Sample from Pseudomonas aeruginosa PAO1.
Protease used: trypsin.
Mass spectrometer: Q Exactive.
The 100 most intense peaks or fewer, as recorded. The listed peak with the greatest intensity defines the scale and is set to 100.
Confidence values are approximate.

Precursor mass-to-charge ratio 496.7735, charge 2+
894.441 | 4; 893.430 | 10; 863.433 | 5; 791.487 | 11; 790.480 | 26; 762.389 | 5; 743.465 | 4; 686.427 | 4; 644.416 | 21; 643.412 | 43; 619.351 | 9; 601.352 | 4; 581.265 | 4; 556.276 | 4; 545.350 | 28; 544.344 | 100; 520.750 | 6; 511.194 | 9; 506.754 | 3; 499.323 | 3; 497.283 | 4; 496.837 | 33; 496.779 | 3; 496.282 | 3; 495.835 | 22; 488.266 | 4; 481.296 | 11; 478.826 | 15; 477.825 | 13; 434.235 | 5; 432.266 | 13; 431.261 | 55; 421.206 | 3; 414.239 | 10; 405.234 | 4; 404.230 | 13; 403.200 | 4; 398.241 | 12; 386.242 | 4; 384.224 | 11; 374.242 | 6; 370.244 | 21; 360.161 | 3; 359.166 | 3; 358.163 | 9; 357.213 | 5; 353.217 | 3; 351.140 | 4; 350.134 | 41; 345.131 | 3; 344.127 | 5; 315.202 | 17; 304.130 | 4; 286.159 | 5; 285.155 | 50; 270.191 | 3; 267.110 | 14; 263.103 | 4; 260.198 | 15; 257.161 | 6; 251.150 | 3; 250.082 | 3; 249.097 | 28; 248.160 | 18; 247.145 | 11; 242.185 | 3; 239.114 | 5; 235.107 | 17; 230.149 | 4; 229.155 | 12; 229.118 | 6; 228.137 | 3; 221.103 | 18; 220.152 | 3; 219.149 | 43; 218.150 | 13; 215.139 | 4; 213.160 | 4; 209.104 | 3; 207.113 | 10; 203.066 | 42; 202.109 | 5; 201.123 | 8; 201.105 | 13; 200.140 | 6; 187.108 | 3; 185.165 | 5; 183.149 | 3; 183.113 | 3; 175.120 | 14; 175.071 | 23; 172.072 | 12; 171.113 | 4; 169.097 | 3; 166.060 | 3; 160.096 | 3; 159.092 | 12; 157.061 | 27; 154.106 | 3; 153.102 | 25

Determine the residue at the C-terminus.
K (lysine).

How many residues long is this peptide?
9 residues long.

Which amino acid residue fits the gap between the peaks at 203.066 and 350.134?
Between the peaks lies a gap of 147.068, matching phenylalanine (F), for which the residue mass is 147.068.

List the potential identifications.
SDFVIGNIK
Estimated confidence: 0.99
Lower-ranked matches: none in contention

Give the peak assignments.
260.198  y2+
374.242  y3+
431.261  y4+
544.344  y5+
643.412  y6+
790.480  y7+
203.066  b2+
350.134  b3+
242.185  y2-H2O+
357.213  y3-NH3+
175.071  a2+
285.155  internal IGN
384.224  internal VIGN
398.241  internal IGNI
286.159  internal IGN M+1
351.140  b3+ M+1
432.266  y4+ M+1
545.350  y5+ M+1
644.416  y6+ M+1
791.487  y7+ M+1

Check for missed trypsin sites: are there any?
None.

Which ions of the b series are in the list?
b2 and b3.

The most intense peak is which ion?
m/z 544.344 is y5+: the last 5 residues (IGNIK), charge 1+.

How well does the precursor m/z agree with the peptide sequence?
Since the calculated m/z is 496.7742, the error works out to -1.4 ppm.